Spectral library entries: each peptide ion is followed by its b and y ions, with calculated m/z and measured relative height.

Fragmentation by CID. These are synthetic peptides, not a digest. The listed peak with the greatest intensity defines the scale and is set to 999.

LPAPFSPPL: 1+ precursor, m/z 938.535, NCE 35
282.181 41 b3
326.207 760 y3
379.234 30 b4
413.239 308 y4
526.302 168 b5
560.308 14 y5
613.334 769 b6
657.361 999 y6
710.387 192 b7
728.398 200 y7
807.440 350 b8
825.451 290 y8

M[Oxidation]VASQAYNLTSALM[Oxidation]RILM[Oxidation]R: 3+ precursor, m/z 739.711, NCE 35
218.123 1 y3++
247.111 32 b2
318.148 45 b3
322.154 6 y2
405.180 8 b4
426.233 3 y6++
435.238 2 y3
518.294 3 y8++
533.239 9 b5
548.323 2 y4
561.810 10 y9++
604.276 15 b6
612.334 10 y10++
668.876 9 y11++
704.424 10 y5
725.897 27 y12++
767.339 3 b7
807.429 121 y13++
835.405 3 b15++
842.947 180 y14++
851.459 4 y6
881.382 6 b8
906.977 138 y15++
948.490 4 b17++
950.493 528 y16++
986.011 999 y17++
994.466 5 b9
1035.545 25 y18++
1035.580 25 y8
1095.514 1 b10
1122.612 2 y9
1182.546 1 b11
1223.660 1 y10
1253.583 1 b12
1366.667 1 b13
1450.787 1 y12

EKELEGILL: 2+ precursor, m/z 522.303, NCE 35
245.186 999 y2
258.145 18 b2
315.161 1 b5++
358.270 45 y3
387.187 17 b3
400.213 29 b7++
415.292 439 y4
456.755 591 b8++
500.271 133 b4
544.334 191 y5
629.314 241 b5
657.418 36 y6
686.336 25 b6
786.461 163 y7
799.420 706 b7
912.504 399 b8
914.556 10 y8

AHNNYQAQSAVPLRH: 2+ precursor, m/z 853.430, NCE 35
312.178 14 y2
323.146 17 b3
390.230 2 y7++
425.262 4 y3
437.189 18 b4
454.259 1 y8++
464.207 1 b8++
522.315 974 y4
543.242 1 b10++
592.776 4 b11++
600.253 58 b5
621.383 131 y5
635.339 4 y11++
641.302 3 b12++
692.360 61 y12++
692.420 61 y6
728.311 86 b6
749.381 279 y13++
775.895 309 b14++
779.452 162 y7
799.348 67 b7
817.911 92 y14++
907.511 113 y8
927.407 117 b8
978.548 157 y9
1014.439 49 b9
1085.476 132 b10
1106.607 129 y10
1184.544 999 b11
1269.670 55 y11
1281.597 10 b12
1383.713 73 y12
1394.681 33 b13
1497.756 72 y13
1550.782 32 b14

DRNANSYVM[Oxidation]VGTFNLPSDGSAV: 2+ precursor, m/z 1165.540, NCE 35
333.177 1 y4
386.178 10 b3
448.204 7 y5
457.215 13 b4
535.236 10 y6
571.258 53 b5
612.277 8 b11++
632.289 970 y7
658.290 52 b6
736.335 3 b13++
745.373 193 y8
793.357 32 b14++
821.354 186 b7
849.899 77 b15++
859.416 125 y9
898.425 10 b16++
920.422 488 b8
941.941 25 b17++
999.455 96 b18++
1006.484 148 y10
1027.965 24 b19++
1067.458 327 b9
1071.481 108 b20++
1107.532 329 y11
1108.026 90 y21++
1166.526 19 b10
1223.547 122 b11
1263.622 169 y13
1324.595 174 b12
1410.657 269 y14
1471.663 260 b13
1509.725 98 y15
1585.706 217 b14
1672.789 37 y16
1698.790 999 b15
1759.821 40 y17
1795.843 5 b16
1873.864 18 y18
1882.875 20 b17
1944.901 8 y19
1997.902 9 b18

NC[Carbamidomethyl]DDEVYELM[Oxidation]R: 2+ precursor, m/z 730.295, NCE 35
275.081 309 b2
322.154 191 y2
364.176 2 y5++
390.108 116 b3
435.238 558 y3
478.231 2 y7++
505.135 182 b4
535.745 5 y8++
564.281 999 y4
634.177 390 b5
673.274 322 y10++
727.344 7 y5
733.246 15 b6
826.413 690 y6
896.309 332 b7
955.455 297 y7
1025.352 218 b8
1070.482 362 y8
1138.436 145 b9
1185.509 897 y9
1285.471 127 b10

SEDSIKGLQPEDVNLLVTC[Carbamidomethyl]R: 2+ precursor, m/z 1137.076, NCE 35
332.109 4 b3
335.150 3 y2
419.141 18 b4
436.197 51 y3
528.272 2 b10++
532.225 28 b5
535.266 41 y4
648.350 46 y5
650.307 4 b12++
658.337 4 y11++
660.320 18 b6
717.341 40 b7
722.367 3 y12++
761.434 34 y6
807.419 4 y14++
813.404 7 b15++
830.425 106 b8
871.467 205 y15++
875.477 75 y7
919.481 6 b17++
928.009 26 y16++
958.484 195 b9
971.525 113 y17++
974.545 276 y8
1029.038 102 y18++
1055.537 9 b10
1089.572 87 y9
1093.560 22 y19++
1184.579 20 b11
1218.615 19 y10
1299.606 132 b12
1315.667 999 y11
1398.675 24 b13
1443.726 169 y12
1512.718 14 b14
1556.810 70 y13
1613.832 399 y14
1625.802 17 b15
1738.886 22 b16
1741.927 58 y15
1837.954 41 b17
1855.011 1 y16
1939.002 6 b18

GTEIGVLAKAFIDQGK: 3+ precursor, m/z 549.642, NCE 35
159.076 17 b2
204.134 6 y2
224.114 1 y4++
280.656 18 y5++
288.119 62 b3
332.193 39 y3
354.190 49 y6++
389.708 5 y7++
401.203 106 b4
435.258 60 b9++
447.220 82 y4
453.756 92 y8++
458.225 23 b5
470.777 82 b10++
489.274 123 y9++
545.816 12 y10++
557.293 55 b6
560.304 165 y5
595.351 109 y11++
600.853 64 b12++
623.861 999 y12++
658.366 15 b13++
670.377 32 b7
680.403 502 y13++
707.372 88 y6
722.396 8 b14++
741.414 28 b8
744.925 916 y14++
750.906 5 b15++
778.409 121 y7
869.509 16 b9
906.504 3 y8
940.546 49 b10
1087.615 12 b11

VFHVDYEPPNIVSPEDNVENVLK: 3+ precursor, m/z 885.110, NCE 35
260.197 5 y2
351.213 1 y6++
359.265 10 y3
381.184 3 b6++
384.203 12 b3
408.235 3 y7++
445.706 1 b7++
473.308 42 y4
483.271 12 b4
494.232 14 b8++
530.269 3 y9++
542.759 7 b9++
578.796 466 y10++
598.298 22 b5
599.780 139 b10++
602.351 77 y5
622.312 280 y11++
656.322 789 b11++
671.846 92 y12++
701.419 36 y6
705.856 999 b12++
728.388 44 y13++
749.372 996 b13++
761.362 37 b6
785.410 3 y14++
797.899 38 b14++
815.462 50 y7
833.936 32 y15++
862.420 48 b15++
890.404 112 b7
919.933 12 b16++
930.489 60 y8
987.457 26 b8
1026.489 106 b18++
1059.532 43 y9
1084.510 5 b9
1086.029 6 y19++
1091.010 38 b19++
1148.032 22 b20++
1156.584 743 y10
1198.553 122 b10
1243.616 794 y11
1254.108 130 b22++
1277.627 1 y22++
1311.637 93 b11
1342.685 176 y12
1410.705 152 b12
1455.769 18 y13
1497.737 129 b13
1569.812 1 y14
1594.790 1 b14
1666.865 1 y15

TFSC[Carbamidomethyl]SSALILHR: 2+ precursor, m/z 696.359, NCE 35
249.123 89 b2
312.178 214 y2
336.155 53 b3
405.253 42 y7++
425.262 758 y3
496.186 41 b4
528.785 171 y9++
538.346 395 y4
572.301 999 y10++
583.218 104 b5
645.835 167 y11++
651.430 371 y5
670.250 59 b6
722.467 210 y6
741.287 69 b7
809.499 375 y7
854.371 106 b8
896.531 422 y8
967.455 110 b9
1056.562 158 y9
1080.539 83 b10
1143.594 443 y10
1217.598 258 b11
1290.662 3 y11

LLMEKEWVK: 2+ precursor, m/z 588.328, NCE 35
227.175 150 b2
246.181 23 y2
281.155 1 y4++
345.203 5 y5++
358.216 27 b3
372.702 1 b6++
409.724 8 y6++
432.261 127 y3
475.244 999 y7++
487.258 56 b4
515.276 12 b8++
531.786 470 y8++
561.303 150 y4
615.353 35 b5
689.398 253 y5
744.396 95 b6
818.441 318 y6
930.475 91 b7
949.481 844 y7
1029.544 268 b8
1062.565 30 y8

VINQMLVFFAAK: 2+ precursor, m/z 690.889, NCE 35
213.160 93 b2
218.150 73 y2
289.187 153 y3
327.203 103 b3
398.242 8 y7++
436.255 477 y4
455.261 206 b4
527.791 35 y9++
583.324 863 y5
584.813 961 y10++
586.302 543 b5
641.355 186 y11++
682.392 998 y6
699.386 75 b6
795.476 996 y7
798.454 300 b7
926.517 776 y8
945.523 249 b8
1054.575 301 y9
1092.591 160 b9
1163.628 131 b10
1168.618 999 y10
1234.665 125 b11
1281.702 17 y11

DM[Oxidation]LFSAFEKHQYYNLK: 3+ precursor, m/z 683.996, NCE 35
260.197 7 y2
263.070 122 b2
269.155 1 y4++
374.240 12 y3
376.154 106 b3
483.246 50 y7++
523.222 31 b4
537.303 22 y4
543.252 3 b9++
547.293 52 y8++
610.254 20 b5
611.782 29 b10++
611.814 29 y9++
675.811 16 b11++
685.349 7 y10++
700.366 66 y5
720.867 148 y11++
757.343 18 b12++
764.383 367 y12++
828.360 93 b7
828.425 93 y6
837.917 999 y13++
838.874 167 b13++
894.459 476 y14++
952.438 52 b15++
957.402 15 b8
965.484 74 y7
1085.497 2 b9
1093.579 12 y8
1222.556 6 b10
1222.621 6 y9
1350.615 1 b11
1369.690 2 y10
1440.727 1 y11
1513.678 1 b12
1527.759 1 y12
1674.828 1 y13